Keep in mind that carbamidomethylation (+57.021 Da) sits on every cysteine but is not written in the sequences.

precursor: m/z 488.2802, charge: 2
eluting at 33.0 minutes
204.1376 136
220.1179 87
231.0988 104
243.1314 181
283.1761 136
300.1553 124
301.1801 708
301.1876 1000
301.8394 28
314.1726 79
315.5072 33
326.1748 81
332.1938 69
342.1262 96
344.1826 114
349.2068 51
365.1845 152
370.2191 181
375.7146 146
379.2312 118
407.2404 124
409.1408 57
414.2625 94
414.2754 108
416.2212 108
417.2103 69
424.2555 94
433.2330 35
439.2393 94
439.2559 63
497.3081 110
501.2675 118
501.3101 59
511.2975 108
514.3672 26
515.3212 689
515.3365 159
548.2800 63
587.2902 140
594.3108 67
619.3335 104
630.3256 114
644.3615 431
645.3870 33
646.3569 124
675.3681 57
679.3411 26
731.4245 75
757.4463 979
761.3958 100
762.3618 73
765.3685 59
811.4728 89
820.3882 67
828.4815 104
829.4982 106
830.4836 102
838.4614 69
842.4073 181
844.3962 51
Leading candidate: FALETLPGK
Assignment confidence: very strong
Modified residues: none
Calculated mass: 974.5437 Da
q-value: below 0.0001
Assigned peaks: 301.19 y3, 757.45 y7, 515.32 y5, 644.36 y6, 370.22 y7-H2O²⁺, 204.14 y2, 283.18 y3-H2O, 379.23 y7²⁺, 344.18 int(LET), 497.31 y5-H2O, 414.28 y4, 231.10 int(ET), 828.48 y8, 314.17 y6-NH3²⁺, 332.19 b3, 675.37 b6

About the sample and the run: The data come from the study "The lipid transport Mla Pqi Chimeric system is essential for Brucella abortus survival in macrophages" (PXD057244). Sample organism: Brucella abortus. The study characterises Mpc, a lipid transport complex with homology to the Mla and Pqi systems, in Brucella abortus, looking at its roles in envelope stress tolerance, macrophage survival and outer membrane vesicle lipid composition. This proteomics dataset is a Strep-tag pull-down of MpcA from a strain carrying chromosomal MpcA-StrepTag, used to identify its interaction partners. Conditions of this sample: material: cell lysate; extract: Strep-tag affinity pull-down of MpcA (MagStrep XT beads). enzyme=trypsin. The experiment used timsTOF Pro as its mass spectrometer.